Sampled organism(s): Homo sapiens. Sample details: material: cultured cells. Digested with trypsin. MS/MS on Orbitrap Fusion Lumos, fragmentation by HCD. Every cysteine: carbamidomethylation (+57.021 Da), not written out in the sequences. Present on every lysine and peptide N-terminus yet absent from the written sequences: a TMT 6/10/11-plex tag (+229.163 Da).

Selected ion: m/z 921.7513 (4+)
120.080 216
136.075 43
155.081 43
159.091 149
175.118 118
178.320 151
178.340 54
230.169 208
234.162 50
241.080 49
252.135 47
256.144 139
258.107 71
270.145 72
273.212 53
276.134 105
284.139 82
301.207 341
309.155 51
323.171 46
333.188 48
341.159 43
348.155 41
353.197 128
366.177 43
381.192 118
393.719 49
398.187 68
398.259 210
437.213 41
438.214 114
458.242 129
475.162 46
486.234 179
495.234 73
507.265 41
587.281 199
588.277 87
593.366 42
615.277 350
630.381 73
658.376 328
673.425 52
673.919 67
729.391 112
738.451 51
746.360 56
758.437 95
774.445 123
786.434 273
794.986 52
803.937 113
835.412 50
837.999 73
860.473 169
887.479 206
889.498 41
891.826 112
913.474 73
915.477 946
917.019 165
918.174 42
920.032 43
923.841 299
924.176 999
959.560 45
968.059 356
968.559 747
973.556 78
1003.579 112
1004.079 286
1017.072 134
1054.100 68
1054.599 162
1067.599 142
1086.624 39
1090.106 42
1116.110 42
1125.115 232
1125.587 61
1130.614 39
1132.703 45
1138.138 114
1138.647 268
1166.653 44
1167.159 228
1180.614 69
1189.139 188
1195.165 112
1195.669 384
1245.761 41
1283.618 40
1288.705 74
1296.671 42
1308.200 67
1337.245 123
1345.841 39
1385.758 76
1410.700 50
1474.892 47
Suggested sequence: APPYQEPPWGGPATAPYSLETLKGGTILGTR
Estimated probability: 0.99
PTMs: only the fixed ones; Theoretical neutral mass: 3682.9765 Da; Taxon: Homo sapiens; Residues whose order the peaks leave open: P3-Y4, P7-W9, P12-A13, P16-Y17, S18-E20, T21-K23, G24-L28, G29-T30
Annotation:
- immonium Y, 136.075
- immonium W, 159.091
- y_1, 175.118
- cleaved tag, 230.169
- int PAT-H2O, 252.135
- int PAT, 270.145
- a_1, 273.212
- b_1, 301.207
- y_3, 333.188
- int PWG, 341.159
- int PYS, 348.155
- int PPW, 381.192
- b_2, 398.259
- int PPWG, 438.214
- int PPYQ, 486.234
- int PPWGG, 495.234
- int PPYQE, 615.277
- a_4, 630.381
- b_4, 658.376
- y_11²⁺, 673.425
- a_5, 758.437
- y_8, 774.445
- b_5, 786.434
- y_14²⁺, 837.999
- a_6, 887.479
- b_6, 915.477
- y_25³⁺, 923.841
- y_16²⁺, 968.059
- y_16²⁺ iso1, 968.559
- y_17²⁺, 1003.579
- y_18²⁺, 1054.100
- y_18²⁺ iso1, 1054.599
- y_20²⁺, 1138.138
- y_20²⁺ iso1, 1138.647
- y_21²⁺, 1166.653
- y_22²⁺, 1195.165
- y_11, 1345.841